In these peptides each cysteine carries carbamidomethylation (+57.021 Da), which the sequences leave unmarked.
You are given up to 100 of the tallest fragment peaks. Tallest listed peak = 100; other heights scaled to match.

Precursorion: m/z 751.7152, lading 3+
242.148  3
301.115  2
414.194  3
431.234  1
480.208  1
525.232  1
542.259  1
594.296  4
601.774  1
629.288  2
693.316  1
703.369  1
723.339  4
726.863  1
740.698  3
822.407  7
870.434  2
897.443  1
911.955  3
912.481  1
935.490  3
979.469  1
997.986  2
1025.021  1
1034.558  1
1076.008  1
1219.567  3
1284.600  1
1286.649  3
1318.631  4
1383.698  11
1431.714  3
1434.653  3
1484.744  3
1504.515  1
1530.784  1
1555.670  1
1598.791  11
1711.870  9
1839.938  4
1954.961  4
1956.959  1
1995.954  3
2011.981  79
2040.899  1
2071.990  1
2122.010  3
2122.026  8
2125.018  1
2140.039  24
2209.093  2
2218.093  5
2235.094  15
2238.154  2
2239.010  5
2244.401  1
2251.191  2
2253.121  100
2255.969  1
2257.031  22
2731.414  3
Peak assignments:
- 2253.121: parent+
- 2011.981: y17+
- 2140.039: y18+
- 1383.698: y11+
- 1598.791: y13+
- 1711.870: y14+
- 2122.026: y18-H2O+
- 822.407: y6+
- 1954.961: y16+
- 1318.631: b12+
- 1839.938: y15+
- 723.339: y5+
- 594.296: y4+
- 1219.567: b11+
- 911.955: b16++
- 935.490: y7+
- 242.148: b2+
- 1431.714: b13+
- 1286.649: y10+
- 414.194: b4+
- 1484.744: y12+
- 997.986: y17-NH3++
- 301.115: int(QGD)
- 870.434: b8+
- 601.774: b11-NH3++
- 1530.784: b14+
- 431.234: y3+
- 542.259: b5+
- 525.232: b5-NH3+
- 1034.558: y8+
Best hit: LQGDQINTPHDVLVEYQQR (99%)
Theoretical neutral mass: 2252.1186 Da
Precursor error: +2.3 ppm
Cleavages seen: 15 of 18
Protein's organism: Mus musculus
Residues whose order the peaks leave open: H10-D11, Q17-R19

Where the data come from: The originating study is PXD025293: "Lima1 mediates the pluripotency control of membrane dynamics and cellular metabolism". Sample species: Mus musculus. Sample details: treatment: proximity-dependent biotinylation of Lima1 interactors; extract: anti-biotin antibody enrichment of biotinylated peptides. Protein cleavage by trypsin. Instrument | timsTOF Pro. Fragment m/z values are singly charged equivalents where a charge could be assigned, and as recorded otherwise.